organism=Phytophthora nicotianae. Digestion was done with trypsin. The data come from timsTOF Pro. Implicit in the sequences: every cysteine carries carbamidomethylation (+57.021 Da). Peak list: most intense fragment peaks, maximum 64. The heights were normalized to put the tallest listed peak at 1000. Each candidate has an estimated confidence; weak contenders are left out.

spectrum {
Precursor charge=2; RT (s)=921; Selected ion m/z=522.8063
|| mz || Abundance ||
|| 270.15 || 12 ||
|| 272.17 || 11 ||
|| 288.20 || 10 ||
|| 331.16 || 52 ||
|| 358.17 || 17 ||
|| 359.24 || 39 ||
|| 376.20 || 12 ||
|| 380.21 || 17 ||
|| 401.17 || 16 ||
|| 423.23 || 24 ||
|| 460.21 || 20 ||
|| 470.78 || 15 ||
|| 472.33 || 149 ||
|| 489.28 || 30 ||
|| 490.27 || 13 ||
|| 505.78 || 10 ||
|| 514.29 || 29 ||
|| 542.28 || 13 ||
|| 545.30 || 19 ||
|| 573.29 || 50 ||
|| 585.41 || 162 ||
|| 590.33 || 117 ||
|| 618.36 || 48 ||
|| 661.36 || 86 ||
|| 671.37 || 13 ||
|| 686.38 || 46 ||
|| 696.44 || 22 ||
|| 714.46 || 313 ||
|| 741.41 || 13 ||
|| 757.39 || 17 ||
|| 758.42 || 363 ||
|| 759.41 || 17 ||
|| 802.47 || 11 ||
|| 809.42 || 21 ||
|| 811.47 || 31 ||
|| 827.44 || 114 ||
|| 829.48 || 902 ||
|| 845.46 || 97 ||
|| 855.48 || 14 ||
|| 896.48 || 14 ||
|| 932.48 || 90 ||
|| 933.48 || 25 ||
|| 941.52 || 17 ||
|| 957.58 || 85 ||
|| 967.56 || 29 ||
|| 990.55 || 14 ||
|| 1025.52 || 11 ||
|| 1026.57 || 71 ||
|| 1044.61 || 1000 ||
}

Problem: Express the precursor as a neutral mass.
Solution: 1043.598 Da [(m/z − 1.00728) × 2].

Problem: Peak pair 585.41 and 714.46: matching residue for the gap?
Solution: Observed difference: 129.05. Matching residue: glutamate (E). Residue mass: 129.04.

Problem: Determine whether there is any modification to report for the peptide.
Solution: Nope.

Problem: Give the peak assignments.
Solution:
288.20,y2 +IR
359.24,y3 +A
472.33,y4 +L
585.41,y5 +I
714.46,y6 +E
829.48,y7 +D
957.58,y8 +K
331.16,b3 +SKD
460.21,b4 +E
573.29,b5 +I
686.38,b6 +L
811.47,y7-H2O
470.78,y8-NH3++
545.30,a5
1044.61,prec
358.17,int. DEI

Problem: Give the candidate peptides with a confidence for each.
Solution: SKDEILAIR (0.99)
Probable second peptide in the scan: LSSPATLNSR (2+), giving y4 489.28, y5 590.33, y6 661.36, y7 758.42, y8 845.46, y9 932.48